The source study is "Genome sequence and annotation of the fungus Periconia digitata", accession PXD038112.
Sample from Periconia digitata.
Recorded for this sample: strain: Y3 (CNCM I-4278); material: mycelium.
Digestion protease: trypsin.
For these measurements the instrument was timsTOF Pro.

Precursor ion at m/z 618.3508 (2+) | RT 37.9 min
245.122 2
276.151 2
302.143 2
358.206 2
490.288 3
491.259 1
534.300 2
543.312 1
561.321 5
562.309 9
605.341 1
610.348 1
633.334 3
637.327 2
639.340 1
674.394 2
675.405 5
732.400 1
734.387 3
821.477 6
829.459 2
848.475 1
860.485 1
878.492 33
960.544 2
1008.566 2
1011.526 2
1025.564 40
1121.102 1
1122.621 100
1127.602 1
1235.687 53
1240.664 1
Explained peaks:
1122.621	y10
1025.564	y9
878.492	y8
562.309	b5
821.477	y7
561.321	y5
490.288	y4
633.334	int(PFGFLA)
960.544	b9
276.151	y2
829.459	b8-18
358.206	b3
543.312	y5-18
860.485	y8-18
Suggested sequence: IPFGFLATIEK
Match probability: 0.99
PTMs: none | Intensity explained: 71% | Bonds covered: 8 of 10 | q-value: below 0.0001 | Protein match: Synaptobrevin homolog YKT6 (PDIGIT_LOCUS125, A0A9W4XJ70) | Taxon: Periconia digitata